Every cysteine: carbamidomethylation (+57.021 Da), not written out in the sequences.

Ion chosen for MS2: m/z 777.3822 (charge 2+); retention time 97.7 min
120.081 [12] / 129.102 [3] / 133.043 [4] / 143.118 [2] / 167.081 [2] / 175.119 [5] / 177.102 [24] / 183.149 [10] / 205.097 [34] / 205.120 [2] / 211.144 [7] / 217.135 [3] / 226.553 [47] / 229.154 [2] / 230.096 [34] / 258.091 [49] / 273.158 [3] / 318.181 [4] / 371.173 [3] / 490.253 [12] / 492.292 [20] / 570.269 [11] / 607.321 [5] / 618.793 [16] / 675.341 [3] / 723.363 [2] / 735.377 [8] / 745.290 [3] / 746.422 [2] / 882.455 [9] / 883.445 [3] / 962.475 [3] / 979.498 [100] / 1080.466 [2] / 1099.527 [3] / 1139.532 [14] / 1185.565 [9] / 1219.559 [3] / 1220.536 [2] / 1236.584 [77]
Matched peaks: 120.081 (imm F) | 133.043 (imm C(cam)) | 175.119 (y1) | 177.102 (a2) | 183.149 (internal-LP-CO) | 205.097 (b2) | 211.144 (internal-LP) | 230.096 (internal-PC-CO) | 258.091 (internal-PC) | 318.181 (b3) | 371.173 (internal-LPC) | 490.253 (y8(2+)) | 492.292 (y4) | 570.269 (y9(2+)) | 607.321 (y5) | 618.793 (y10(2+)) | 675.341 (y11(2+)) | 735.377 (y6) | 882.455 (y7) | 962.475 (y8-NH3) | 979.498 (y8) | 1139.532 (y9) | 1219.559 (y10-NH3) | 1236.584 (y10)
First choice: GFLPCPFQDGIFR [firm]
Modified residues: only the fixed ones | Chemical formula: C73H104N18O18S | Monoisotopic mass: 1552.7497 Da | Error: +0.1 ppm | Intensity explained: 84% | Backbone bonds with an ion: 9 of 12 | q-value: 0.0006 | Protein match: Uncharacterized protein (CBS1_01455, A0AAE5XAN9) | Position in protein: 86-98 | Precursor neutral mass: 1552.750 Da | Order not fixed by the main ion series: G1-F2, G10-F12

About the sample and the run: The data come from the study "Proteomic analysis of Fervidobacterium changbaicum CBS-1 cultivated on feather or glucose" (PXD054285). The material is from Fervidobacterium changbaicum. Conditions of this sample: strain: CBS-1; genome: CP026721. The peptides come from proteins digested with trypsin. Instrument | Orbitrap Exploris 480.